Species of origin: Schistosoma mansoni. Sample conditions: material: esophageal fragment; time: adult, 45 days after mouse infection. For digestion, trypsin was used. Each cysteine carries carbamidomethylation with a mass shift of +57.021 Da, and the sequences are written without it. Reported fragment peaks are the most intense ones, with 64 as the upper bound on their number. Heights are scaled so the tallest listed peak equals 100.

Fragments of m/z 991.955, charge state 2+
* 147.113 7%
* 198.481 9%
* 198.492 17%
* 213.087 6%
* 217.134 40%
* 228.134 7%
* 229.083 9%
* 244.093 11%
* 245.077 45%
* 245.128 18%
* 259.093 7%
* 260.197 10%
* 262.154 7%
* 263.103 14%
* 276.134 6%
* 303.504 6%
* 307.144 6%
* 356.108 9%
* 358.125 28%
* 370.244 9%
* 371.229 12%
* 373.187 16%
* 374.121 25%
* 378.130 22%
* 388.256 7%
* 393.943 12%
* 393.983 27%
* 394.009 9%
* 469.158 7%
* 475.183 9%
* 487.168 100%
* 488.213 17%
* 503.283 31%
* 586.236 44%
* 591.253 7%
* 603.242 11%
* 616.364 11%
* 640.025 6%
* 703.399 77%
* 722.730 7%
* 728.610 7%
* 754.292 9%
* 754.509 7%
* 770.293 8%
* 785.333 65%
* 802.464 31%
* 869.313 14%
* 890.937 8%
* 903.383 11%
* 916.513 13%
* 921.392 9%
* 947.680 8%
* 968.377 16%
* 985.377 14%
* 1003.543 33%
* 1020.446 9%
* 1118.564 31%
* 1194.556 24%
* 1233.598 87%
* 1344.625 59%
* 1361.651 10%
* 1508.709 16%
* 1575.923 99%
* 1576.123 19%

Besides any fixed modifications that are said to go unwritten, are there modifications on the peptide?
Modifications to report: none.

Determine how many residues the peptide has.
The peptide is 17 residues long.

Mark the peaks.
{"147.113": "y1 +K", "260.197": "y2 +L", "388.256": "y3 +Q", "503.283": "y4 +D", "616.364": "y5 +L", "703.399": "y6 +S", "802.464": "y7 +V", "916.513": "y8 +N", "1003.543": "y9 +S", "1118.564": "y10 +D", "1233.598": "y11 +D", "1361.651": "y12 +Q", "263.103": "b2 +FD", "378.130": "b3 +D", "475.183": "b4 +P", "370.244": "y3-H2O", "371.229": "y3-NH3", "1344.625": "y12-NH3", "373.187": "internal-PFQ", "488.213": "internal-DPFQ", "603.242": "internal-PFQDD"}

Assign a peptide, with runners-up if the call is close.
FDDPFQDDSNVSLDQLK
Confidence in the match: 99%

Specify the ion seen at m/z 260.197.
Peak at m/z 260.197, assigned y2: the last 2 residues (LK), charge 1+.

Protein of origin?
mitogen-activated protein kinase (A0A3Q0KM47), residues 326 to 342 (not unique: other genes encoding it, 1).

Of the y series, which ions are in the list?
y1, y2, y3, y4, y5, y6, y7, y8, y9, y10, y11 and y12.